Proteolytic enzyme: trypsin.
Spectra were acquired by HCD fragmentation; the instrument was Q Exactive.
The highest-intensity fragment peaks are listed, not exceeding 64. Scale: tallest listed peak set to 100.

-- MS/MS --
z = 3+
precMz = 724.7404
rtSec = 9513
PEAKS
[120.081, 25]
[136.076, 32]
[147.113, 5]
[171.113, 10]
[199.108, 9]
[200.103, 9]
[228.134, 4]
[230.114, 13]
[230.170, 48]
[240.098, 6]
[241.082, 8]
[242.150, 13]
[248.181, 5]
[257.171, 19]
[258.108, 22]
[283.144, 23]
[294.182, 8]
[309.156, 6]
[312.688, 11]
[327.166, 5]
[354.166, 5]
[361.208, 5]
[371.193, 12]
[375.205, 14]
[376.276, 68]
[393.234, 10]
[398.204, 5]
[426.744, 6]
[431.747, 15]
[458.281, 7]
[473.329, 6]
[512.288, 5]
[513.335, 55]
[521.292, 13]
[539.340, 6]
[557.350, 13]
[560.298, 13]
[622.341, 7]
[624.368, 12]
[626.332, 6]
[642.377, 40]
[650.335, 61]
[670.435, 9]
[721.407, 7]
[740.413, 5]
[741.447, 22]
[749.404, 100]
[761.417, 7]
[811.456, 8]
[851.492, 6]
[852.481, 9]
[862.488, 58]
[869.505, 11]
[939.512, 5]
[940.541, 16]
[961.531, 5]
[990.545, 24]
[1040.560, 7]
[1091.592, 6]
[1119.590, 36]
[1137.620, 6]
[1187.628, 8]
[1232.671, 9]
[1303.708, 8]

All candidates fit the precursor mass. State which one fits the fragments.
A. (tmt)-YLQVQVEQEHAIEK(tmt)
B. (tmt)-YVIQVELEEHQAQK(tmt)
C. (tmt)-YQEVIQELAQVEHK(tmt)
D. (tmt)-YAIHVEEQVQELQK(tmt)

It is C, (tmt)-YQEVIQELAQVEHK(tmt). Matched ions (b and y): 2 for A, 2 for B, 16 for C and 2 for D.

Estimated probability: 99%
Assigned peaks:
749.40  b4
376.28  y1
650.34  b3
862.49  b5
513.34  y2
230.17  tag ion
642.38  y3
1119.59  b7
136.08  imm. Y
990.55  b6
741.45  y4
258.11  internal-QE
257.17  y2^2
940.54  y6
521.29  b2
242.15  internal-IQ
230.11  internal-QE-28
371.19  internal-IQE
624.37  y3-18
869.51  y5
312.69  y3-18^2
393.23  b1
200.10  internal-AQ
1232.67  b8
852.48  y5-17
1303.71  b9
622.34  a3
721.41  a4
240.10  internal-QE-18
1091.59  a7
426.74  y5-17^2
851.49  y5-18
228.13  internal-QV